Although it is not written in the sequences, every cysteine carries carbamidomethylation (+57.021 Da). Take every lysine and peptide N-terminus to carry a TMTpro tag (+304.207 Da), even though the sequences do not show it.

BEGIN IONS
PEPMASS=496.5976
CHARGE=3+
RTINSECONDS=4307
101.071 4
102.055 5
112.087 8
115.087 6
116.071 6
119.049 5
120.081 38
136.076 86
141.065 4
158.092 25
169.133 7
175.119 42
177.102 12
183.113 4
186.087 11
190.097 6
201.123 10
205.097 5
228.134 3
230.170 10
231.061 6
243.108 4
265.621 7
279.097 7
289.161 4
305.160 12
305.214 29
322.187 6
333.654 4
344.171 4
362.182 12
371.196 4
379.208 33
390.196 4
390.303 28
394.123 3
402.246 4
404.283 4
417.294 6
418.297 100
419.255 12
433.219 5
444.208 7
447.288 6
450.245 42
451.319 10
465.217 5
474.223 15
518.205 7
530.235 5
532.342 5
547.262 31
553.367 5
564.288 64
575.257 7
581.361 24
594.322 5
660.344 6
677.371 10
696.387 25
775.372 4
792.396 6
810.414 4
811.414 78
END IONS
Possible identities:
* LYDDLNAGFR: 0.99
Modified residues: only the fixed ones; Molecular formula: C61[13C]7H103N15[15N]2O20; Mass error: -2.1 ppm; Bond coverage: 9 of 9; Measured neutral mass: 1486.771 Da; Residues the ladder does not order: none
Annotated peaks: imm R-NH3 at 112.087, imm F at 120.081, imm Y at 136.076, y1-NH3 at 158.092, y1 at 175.119, int. GF-CO at 177.102, int. NA at 186.087, int. GF at 205.097, int. LN at 228.134, int. DD at 231.061, int. NAG at 243.108, int. YD at 279.097, y2-NH3 at 305.160, intact tag at 305.214, y2 at 322.187, y3-NH3 at 362.182, y3 at 379.208, a1 at 390.303, int. YDD at 394.123, b1 at 418.297, y4-NH3 at 433.219, y4 at 450.245, y5-NH3 at 547.262, a2 at 553.367, y5 at 564.288, b2 at 581.361, y6-NH3 at 660.344, y6 at 677.371, b3 at 696.387, y7-NH3 at 775.372, y7 at 792.396, b4 at 811.414

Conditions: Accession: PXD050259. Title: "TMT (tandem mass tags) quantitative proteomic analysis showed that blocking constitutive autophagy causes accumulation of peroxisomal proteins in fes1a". Species sampled: Arabidopsis thaliana. Peptides were produced with trypsin as the protease. Fragmentation: HCD; instrument: Q Exactive HF.